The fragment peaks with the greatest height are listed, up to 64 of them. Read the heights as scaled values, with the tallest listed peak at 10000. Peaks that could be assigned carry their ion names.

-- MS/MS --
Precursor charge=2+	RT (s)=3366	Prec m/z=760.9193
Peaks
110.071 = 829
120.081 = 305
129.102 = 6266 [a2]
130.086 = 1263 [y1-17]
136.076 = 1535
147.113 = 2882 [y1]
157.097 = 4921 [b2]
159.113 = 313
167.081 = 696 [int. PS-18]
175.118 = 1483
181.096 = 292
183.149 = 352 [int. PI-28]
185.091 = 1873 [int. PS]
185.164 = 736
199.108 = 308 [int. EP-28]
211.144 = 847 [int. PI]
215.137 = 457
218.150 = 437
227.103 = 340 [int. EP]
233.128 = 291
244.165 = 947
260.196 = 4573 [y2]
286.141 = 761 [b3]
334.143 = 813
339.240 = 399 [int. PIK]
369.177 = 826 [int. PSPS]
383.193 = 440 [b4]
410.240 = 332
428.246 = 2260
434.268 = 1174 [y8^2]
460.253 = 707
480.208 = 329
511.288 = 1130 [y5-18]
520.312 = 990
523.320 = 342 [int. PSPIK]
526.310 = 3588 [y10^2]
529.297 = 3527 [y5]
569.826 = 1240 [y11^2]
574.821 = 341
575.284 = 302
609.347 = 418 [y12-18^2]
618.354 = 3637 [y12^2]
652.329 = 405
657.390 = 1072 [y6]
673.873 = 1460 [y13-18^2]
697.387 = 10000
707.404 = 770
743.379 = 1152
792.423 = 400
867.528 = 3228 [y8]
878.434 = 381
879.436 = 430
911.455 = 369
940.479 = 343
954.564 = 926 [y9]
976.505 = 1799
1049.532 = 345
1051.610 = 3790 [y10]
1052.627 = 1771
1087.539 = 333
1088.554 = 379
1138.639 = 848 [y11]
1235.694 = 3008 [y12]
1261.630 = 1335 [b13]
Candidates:
1) GVEPSPSPIKPGDIK	0.99
Mods: none
Calculated mass: 1519.8246 Da
Explained intensity: 64%
Bond coverage: 10 of 14
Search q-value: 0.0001
Neutral mass: 1519.824 Da

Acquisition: Source species: Mus musculus. Experimental condition: material: whole brain; genotype: wild type (Grb2 fl/fl control). The sample was digested using trypsin. The fragmentation method was HCD, and the measurements were made on Q Exactive Plus.